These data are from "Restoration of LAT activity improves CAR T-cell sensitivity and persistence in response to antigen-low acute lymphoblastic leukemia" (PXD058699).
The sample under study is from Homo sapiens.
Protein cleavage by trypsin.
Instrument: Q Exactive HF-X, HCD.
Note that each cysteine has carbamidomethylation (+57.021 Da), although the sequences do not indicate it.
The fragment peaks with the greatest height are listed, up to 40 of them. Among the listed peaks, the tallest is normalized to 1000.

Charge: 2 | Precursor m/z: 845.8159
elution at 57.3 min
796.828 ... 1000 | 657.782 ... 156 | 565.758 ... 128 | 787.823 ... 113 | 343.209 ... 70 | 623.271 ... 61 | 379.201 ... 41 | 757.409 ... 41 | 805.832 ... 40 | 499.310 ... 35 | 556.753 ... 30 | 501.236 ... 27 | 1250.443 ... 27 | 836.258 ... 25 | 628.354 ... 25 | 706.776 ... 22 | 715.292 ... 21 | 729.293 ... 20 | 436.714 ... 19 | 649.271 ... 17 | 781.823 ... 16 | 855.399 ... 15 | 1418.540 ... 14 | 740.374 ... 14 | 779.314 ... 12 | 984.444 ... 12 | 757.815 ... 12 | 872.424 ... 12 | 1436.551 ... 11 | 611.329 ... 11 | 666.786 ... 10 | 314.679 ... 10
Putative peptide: YDS(ph)DEEDEERPAR - 99%
Mods: phosphorylation on S3 | Formula: C64H96N19O33P | Calculated monoisotopic mass: 1689.6156 Da | Share of listed intensity explained: 85% | Backbone bonds with an ion: 9 of 12 | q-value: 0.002 | From protein: DNA replication licensing factor MCM2 (MCM2, P49736) | Measured neutral mass: 1689.617 Da
Peaks accounted for:
796.828 ... 1000 <prec-H3PO4 2+> | 657.782 ... 156 <y11-H3PO4 2+> | 565.758 ... 128 <y9 2+> | 787.823 ... 113 <?> | 343.209 ... 70 <y3> | 623.271 ... 61 <y10 2+> | 379.201 ... 41 <y6 2+> | 757.409 ... 41 <?> | 805.832 ... 40 <?> | 499.310 ... 35 <y4> | 556.753 ... 30 <y9-H2O 2+> | 501.236 ... 27 <y8 2+> | 1250.443 ... 27 <b10-H3PO4> | 836.258 ... 25 <b7-H3PO4> | 628.354 ... 25 <y5> | 706.776 ... 22 <y11 2+> | 715.292 ... 21 <y12-H3PO4 2+> | 729.293 ... 20 <?> | 436.714 ... 19 <y7 2+> | 649.271 ... 17 <?> | 781.823 ... 16 <?> | 855.399 ... 15 <y7-NH3> | 1418.540 ... 14 <b12-H3PO4> | 740.374 ... 14 <y6-NH3> | 779.314 ... 12 <?> | 984.444 ... 12 <y8-NH3> | 757.815 ... 12 <?> | 872.424 ... 12 <y7> | 1436.551 ... 11 <?> | 611.329 ... 11 <y5-NH3> | 666.786 ... 10 <?> | 314.679 ... 10 <?>